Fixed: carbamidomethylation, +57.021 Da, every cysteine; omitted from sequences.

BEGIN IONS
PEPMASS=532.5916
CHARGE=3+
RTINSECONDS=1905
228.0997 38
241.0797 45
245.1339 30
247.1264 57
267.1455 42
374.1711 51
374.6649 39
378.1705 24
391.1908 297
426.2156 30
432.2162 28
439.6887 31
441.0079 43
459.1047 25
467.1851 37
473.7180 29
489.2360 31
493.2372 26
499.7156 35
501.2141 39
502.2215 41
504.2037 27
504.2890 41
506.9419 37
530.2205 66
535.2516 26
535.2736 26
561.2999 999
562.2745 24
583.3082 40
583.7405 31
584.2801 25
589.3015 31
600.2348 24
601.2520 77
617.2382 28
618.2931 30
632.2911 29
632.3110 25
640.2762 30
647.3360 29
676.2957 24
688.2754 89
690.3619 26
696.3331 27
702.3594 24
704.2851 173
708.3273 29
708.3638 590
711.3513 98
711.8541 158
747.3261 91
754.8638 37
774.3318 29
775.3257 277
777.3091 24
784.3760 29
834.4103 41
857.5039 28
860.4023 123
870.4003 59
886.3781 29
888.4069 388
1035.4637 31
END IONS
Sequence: SSEERDALFGIESR [0.99]
Modified residues: none | Elemental formula: C66H106N20O26 | Calculated mass: 1594.7587 Da | Mass error: -3.6 ppm | Cleavages seen: 7 of 13 | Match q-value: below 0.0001 | Species: Caulobacter vibrioides | Neutral mass: 1594.753 Da | Residues the ladder does not order: E3-D6, G10-I11, E12-R14
Assignments: [(561.30, "y5"), (708.36, "y6"), (888.41, "b8"), (391.19, "y3"), (775.33, "b7"), (704.29, "b6"), (711.85, "y12++ isotope"), (860.40, "a8"), (711.35, "y12++"), (747.33, "a7"), (530.22, "internal EERD"), (870.40, "b8-H2O"), (374.17, "y3-NH3"), (502.22, "internal SEER"), (754.86, "y13++"), (1035.46, "b9"), (690.36, "y6-H2O"), (702.36, "y12-H2O++")]

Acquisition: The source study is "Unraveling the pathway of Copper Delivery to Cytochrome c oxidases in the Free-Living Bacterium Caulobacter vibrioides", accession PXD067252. Taxonomy: Caulobacter vibrioides NA1000. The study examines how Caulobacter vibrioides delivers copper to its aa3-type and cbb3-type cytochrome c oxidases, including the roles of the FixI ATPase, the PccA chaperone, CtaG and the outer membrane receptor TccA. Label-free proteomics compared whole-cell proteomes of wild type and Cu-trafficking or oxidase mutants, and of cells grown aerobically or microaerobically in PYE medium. Recorded for this sample: strain: NA1000; material: whole cells. Protease: trypsin. Tandem mass spectra were obtained on timsTOF Pro.